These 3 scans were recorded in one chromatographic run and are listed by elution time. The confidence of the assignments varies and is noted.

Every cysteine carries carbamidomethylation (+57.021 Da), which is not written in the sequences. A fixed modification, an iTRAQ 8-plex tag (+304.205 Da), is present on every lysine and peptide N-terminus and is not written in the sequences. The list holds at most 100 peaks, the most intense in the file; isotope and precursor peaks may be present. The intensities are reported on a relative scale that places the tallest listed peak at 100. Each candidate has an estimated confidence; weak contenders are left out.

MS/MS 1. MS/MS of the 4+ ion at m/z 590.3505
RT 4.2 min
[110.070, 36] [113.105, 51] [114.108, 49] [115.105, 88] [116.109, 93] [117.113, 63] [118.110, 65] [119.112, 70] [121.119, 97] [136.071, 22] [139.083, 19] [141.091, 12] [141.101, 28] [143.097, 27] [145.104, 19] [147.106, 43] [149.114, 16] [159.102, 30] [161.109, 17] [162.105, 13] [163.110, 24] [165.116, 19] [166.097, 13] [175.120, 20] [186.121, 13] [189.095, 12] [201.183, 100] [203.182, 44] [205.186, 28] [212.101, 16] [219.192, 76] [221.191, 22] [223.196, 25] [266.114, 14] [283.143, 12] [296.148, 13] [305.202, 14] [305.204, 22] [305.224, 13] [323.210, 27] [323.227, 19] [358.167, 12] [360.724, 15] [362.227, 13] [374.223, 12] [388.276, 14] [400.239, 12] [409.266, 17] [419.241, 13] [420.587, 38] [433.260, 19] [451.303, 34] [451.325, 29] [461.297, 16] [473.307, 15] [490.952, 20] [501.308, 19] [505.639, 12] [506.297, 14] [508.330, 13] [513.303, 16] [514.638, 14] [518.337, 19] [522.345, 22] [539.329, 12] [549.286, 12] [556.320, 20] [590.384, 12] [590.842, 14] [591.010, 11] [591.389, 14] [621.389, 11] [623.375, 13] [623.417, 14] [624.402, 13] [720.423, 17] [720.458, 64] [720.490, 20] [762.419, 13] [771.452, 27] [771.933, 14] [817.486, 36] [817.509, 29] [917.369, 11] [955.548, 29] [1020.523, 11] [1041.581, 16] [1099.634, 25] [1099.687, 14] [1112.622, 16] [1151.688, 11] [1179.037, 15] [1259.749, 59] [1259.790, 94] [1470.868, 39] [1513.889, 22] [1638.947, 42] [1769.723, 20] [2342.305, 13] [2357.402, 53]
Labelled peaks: 121.119: tag reporter; 116.109: tag reporter; 115.105: tag reporter; 119.112: tag reporter; 118.110: tag reporter; 720.458: y4; 117.113: tag reporter; 1259.749: b6; 113.105: tag reporter; 114.108: tag reporter; 1638.947: b10; 1470.868: b8; 420.587: b6+++; 451.325: y1; 817.509: y5; 771.452: b9++; 1099.634: y8; 522.345: y2; 490.952: b8+++; 501.308: b2-NH3; 518.337: b2; 409.266: y5++; 360.724: y4++; 514.638: b9+++; 362.227: b1; 621.389: b6-H2O++
Candidate: GRPPKDPNAPPTAK 45%
Neutral mass: 2357.373 Da

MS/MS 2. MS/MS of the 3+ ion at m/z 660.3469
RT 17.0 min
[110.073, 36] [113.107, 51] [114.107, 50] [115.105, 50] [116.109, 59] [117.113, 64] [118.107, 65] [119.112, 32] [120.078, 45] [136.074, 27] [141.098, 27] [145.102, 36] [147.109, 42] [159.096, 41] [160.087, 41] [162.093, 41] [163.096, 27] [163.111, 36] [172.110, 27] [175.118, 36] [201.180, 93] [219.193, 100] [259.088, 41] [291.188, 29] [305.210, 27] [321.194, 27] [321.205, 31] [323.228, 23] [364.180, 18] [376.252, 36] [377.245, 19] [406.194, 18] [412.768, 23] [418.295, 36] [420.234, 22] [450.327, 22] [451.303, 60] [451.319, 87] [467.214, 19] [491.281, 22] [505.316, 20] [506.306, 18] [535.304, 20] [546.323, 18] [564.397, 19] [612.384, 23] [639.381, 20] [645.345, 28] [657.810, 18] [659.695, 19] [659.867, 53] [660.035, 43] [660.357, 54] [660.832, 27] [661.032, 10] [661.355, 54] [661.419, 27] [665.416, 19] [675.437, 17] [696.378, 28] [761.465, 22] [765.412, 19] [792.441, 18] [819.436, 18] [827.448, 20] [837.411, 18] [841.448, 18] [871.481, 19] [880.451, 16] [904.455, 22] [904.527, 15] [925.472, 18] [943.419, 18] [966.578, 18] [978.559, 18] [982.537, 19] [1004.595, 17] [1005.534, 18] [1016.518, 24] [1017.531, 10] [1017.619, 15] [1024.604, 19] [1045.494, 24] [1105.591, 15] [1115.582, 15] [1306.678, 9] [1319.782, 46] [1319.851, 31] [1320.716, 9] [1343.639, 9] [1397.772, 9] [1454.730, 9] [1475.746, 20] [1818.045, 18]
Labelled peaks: no ion series assigned
Candidate: unassigned
Neutral mass: 1978.019 Da

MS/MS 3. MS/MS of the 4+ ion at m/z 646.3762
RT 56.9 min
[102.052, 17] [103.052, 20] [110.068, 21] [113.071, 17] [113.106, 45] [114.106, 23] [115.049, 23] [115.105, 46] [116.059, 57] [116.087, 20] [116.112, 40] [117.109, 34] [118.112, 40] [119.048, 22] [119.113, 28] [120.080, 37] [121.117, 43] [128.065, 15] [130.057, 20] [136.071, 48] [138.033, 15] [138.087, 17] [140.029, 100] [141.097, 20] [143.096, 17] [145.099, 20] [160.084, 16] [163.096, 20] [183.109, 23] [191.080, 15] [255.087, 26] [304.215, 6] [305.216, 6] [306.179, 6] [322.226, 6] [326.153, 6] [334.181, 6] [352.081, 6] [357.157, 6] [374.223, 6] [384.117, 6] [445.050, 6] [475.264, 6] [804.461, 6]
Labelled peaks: no ion series assigned
Candidate: none found
Neutral mass: 2581.476 Da

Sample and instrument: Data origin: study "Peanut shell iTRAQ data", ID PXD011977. Sample origin: Arachis hypogaea. Conditions of this sample: run type: fraction series; material: shell; extract: high-pH reversed-phase peptide fraction; itraq channels: mixed treatment conditions. Digestion protease: trypsin. Data were collected on TripleTOF 5600.